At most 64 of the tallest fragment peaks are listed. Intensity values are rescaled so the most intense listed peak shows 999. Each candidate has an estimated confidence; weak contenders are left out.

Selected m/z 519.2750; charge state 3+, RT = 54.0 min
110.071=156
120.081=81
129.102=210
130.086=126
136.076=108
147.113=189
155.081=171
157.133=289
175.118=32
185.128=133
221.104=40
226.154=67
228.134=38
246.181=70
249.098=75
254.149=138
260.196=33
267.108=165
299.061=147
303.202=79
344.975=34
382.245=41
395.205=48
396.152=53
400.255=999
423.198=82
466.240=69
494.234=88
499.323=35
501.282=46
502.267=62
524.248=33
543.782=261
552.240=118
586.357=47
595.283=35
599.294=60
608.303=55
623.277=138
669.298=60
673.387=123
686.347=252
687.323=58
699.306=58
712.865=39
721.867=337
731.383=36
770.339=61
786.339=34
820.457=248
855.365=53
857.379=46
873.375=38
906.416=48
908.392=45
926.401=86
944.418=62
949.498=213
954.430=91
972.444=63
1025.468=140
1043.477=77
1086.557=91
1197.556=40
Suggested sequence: IAGVEHEFSSVPGVK - very high, 99%
Modifications: none; Error: -0.7 ppm; Explained intensity: 69%; Bonds covered: 13 of 14; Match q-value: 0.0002; Source protein: DNA-directed RNA polymerase subunit alpha (rpoA, D8E034); Residues: 59-73; Species: Segatella baroniae; Order not fixed by the main ion series: G3-V4
Peak labels: 110.071 imm H; 120.081 imm F; 129.102 y1-H2O; 130.086 y1-NH3; 147.113 y1; 155.081 int PG; 157.133 a2; 185.128 b2; 228.134 int AGV; 246.181 y2; 249.098 int EH-H2O; 254.149 int VPG; 267.108 int EH; 303.202 y3; 382.245 y4-H2O; 396.152 int EHE; 400.255 y4; 423.198 int GVEH; 499.323 y5; 543.782 y10(2+); 586.357 y6; 599.294 y11-H2O(2+); 608.303 y11(2+); 673.387 y7; 686.347 y13(2+); 712.865 y14-H2O(2+); 721.867 y14(2+); 820.457 y8; 949.498 y9; 1086.557 y10

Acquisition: Organism of origin: Segatella baroniae B14. Sample conditions: strain: B14; material: cells; medium: M2-B. Peptides were generated by digestion with trypsin. Precursors were fragmented using HCD; instrument: Q Exactive HF.